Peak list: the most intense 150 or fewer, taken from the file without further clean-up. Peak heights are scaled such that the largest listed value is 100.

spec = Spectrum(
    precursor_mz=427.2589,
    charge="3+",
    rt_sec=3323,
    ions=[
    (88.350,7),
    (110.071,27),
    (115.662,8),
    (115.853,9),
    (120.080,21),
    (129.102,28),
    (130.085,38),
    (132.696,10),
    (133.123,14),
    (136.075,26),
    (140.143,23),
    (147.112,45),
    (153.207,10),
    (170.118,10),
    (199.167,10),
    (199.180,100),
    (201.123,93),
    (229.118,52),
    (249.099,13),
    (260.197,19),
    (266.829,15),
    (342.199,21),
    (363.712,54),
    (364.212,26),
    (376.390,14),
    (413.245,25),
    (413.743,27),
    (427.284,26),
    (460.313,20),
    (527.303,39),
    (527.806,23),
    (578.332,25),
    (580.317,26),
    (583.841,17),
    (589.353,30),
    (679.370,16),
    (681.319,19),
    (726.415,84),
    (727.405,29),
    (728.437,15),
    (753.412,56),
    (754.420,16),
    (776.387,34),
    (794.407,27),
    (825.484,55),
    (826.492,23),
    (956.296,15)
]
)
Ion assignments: 147.112 = y(1); 260.197 = y(2); 460.313 = y(4); 589.353 = y(5); 726.415 = y(6); 363.712 = y(6)(2+); 825.484 = y(7); 413.245 = y(7)(2+); 527.303 = y(9)(2+); 583.841 = y(10)(2+); 342.199 = b(3); 129.102 = y(1)-H2O; 130.085 = y(1)-NH3; 199.180 = a(2); 201.123 = internal SL; 229.118 = internal ID; 110.071 = imm H; 364.212 = y(6)(2+) iso1; 527.806 = y(9)(2+) iso1; 826.492 = y(7) iso1
Top candidate: LIDIVHESLLK, probability 99%
Mods: none; Molecular formula: C59H102N14O17; Error: +0.1 ppm; Intensity explained: 61%; Cleavages seen: 9 of 10; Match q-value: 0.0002; Order not fixed by the main ion series: S8-L9

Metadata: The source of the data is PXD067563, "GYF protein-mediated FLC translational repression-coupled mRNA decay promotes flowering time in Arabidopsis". Sample origin: Arabidopsis thaliana. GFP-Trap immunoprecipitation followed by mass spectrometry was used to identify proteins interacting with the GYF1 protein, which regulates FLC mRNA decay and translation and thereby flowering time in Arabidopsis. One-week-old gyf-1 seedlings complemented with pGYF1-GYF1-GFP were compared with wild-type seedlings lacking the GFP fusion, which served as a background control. Recorded for this sample: material: seedlings; time: 1 week old; genotype: gyf-1 complemented with pGYF1-GYF1-GFP; treatment: GFP-Trap pull-down; extract: GFP-Trap immunoprecipitate, on-bead digest. Cleavage enzyme: trypsin. Spectra from Orbitrap Eclipse, fragmentation method HCD.